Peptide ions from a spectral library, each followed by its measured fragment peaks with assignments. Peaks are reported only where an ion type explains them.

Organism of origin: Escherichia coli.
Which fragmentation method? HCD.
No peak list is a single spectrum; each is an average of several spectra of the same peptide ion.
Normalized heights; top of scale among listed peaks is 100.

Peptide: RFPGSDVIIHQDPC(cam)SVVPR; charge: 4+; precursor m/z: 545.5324
155.0812	5	int. PG
157.1085	4	y1-H2O
158.0923	7	y1-NH3
159.1126	12	int. SV-CO
169.0967	5	int. SV-H2O
169.1335	5	int. VP-CO
171.1489	11	int. VV-CO
175.1189	65	y1
185.1645	10	int. VI-CO
187.1074	18	int. SV
197.1280	6	int. VP
199.1439	14	int. VV
199.1802	25	int. II-CO
213.1594	6	int. VI
223.1547	3	int. IH-CO
227.1756	11	int. II
244.0926	5	int. QD
251.1502	19	int. IH
255.1451	26	y2-NH3
266.1233	12	int. HQ
272.1715	56	y2
304.1768	18	b2
357.1387	3	int. PGSD
371.2402	62	y3
379.2070	6	int. IHQ
381.1518	29	int. HQD
458.2503	13	b4
470.3081	44	y4
494.2360	17	int. IHQD
557.3410	93	y5
597.7867	8	y10²⁺
660.3095	100	b6
674.3423	9	b12-H2O²⁺
683.3495	47	b12²⁺
717.3726	16	y6
759.3768	37	b7
814.4252	26	y7
872.4629	18	b8
957.5496	8	a9
985.5485	26	b9
1057.5040	9	y9
1122.6029	5	b10
Probability correct: 0.99

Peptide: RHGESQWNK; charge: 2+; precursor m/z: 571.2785
84.0447	3	imm. E-H2O
84.0811	51	imm. K-NH3
87.0554	8	imm. N
101.0710	6	imm. Q
101.1073	6	imm. K
102.0548	3	imm. E
110.0713	35	imm. H
112.0868	8	imm. R-NH3
129.1020	100	y1-H2O
130.0860	33	y1-NH3
147.1123	40	y1
159.0912	54	imm. W
244.1287	15	y2-NH3
261.1550	25	y2
294.1662	8	b2
339.1584	4	b6-H2O²⁺
348.1633	11	b6²⁺
441.2013	3	b7²⁺
447.2326	6	y3
452.2346	4	a4
480.2296	11	b4
539.2656	2	a5
549.2535	2	b5-H2O
562.2692	2	precursor-H2O²⁺
562.7623	15	precursor-NH3²⁺
567.2612	8	b5
667.3265	19	a6
678.2922	3	b6-NH3
695.3187	52	b6
853.4019	32	a7
864.3699	2	b7-NH3
881.3972	22	b7
967.4421	6	y8-H2O
978.4189	3	b8-NH3
995.4375	15	b8
Probability correct: 0.99

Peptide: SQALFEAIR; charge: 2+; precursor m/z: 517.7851
84.0446	14	imm. E-H2O
86.0966	100	imm. L/I
101.0710	8	imm. Q
102.0551	5	imm. E
112.0868	3	imm. R-NH3
120.0807	25	imm. F
158.0923	7	y1-NH3
175.1187	33	y1
198.0874	2	b2-H2O
199.0711	5	b2-NH3
216.0975	31	b2
269.1238	2	b3-H2O
270.1064	4	b3-NH3
271.1757	4	y2-NH3
287.1343	13	b3
288.2027	6	y2
342.2133	2	y3-NH3
348.1552	5	int. FEA
359.2391	7	y3
390.2003	2	int. LFE
488.2811	5	y4
635.3515	12	y5
748.4339	7	y6
819.4707	13	y7
Probability correct: 0.99